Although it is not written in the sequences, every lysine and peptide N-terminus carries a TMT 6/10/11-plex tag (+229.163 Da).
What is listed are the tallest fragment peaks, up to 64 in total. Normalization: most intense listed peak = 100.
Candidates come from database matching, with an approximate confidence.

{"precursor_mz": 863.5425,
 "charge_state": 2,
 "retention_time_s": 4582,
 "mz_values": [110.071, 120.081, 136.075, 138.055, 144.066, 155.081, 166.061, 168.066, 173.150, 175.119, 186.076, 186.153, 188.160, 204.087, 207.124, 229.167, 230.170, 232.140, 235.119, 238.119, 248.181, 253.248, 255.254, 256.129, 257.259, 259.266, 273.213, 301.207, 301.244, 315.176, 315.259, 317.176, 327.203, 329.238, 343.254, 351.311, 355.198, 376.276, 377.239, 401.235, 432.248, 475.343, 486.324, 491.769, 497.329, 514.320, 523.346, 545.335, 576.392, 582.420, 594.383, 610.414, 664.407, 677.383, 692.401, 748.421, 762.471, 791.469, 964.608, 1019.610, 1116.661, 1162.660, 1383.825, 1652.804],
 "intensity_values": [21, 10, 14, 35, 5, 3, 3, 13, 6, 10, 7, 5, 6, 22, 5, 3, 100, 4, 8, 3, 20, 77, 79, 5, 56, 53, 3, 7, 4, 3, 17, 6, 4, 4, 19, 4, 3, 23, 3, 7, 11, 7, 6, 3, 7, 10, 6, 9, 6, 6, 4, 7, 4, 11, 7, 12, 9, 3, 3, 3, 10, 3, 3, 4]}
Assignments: {"y1 +K": 376.276, "y2 +V": 475.343, "y3 +T": 576.392, "y4 +W": 762.471, "y7 +SAV": 1019.610, "y8 +P": 1116.661, "y11 +PGI": 1383.825, "b1 +L": 343.254, "b3 +PG": 497.329, "b4 +I": 610.414, "b8": 964.608, "a1": 315.259, "a4": 582.420, "cleaved tag": 230.170}
Likeliest peptide: LPGIPSAVWTVK 90%
Modifications: only the fixed ones
Molecular formula: C77[13C]8H138N16[15N]2O19
Calculated mass: 1725.0595 Da
Share of listed intensity explained: 27%
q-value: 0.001
Protein match: DNA damage-binding protein 1 (KIW84_066389, A0A9D5AB44)
Position in protein: 450-461
Taxon: Pisum sativum

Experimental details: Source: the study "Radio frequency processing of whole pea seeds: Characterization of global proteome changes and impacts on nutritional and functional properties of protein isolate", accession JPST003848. Material from Lathyrus oleraceus subsp. oleraceus was analysed. Experimental condition: material: seed protein isolate. enzyme=trypsin. What were the spectra measured on? Q Exactive.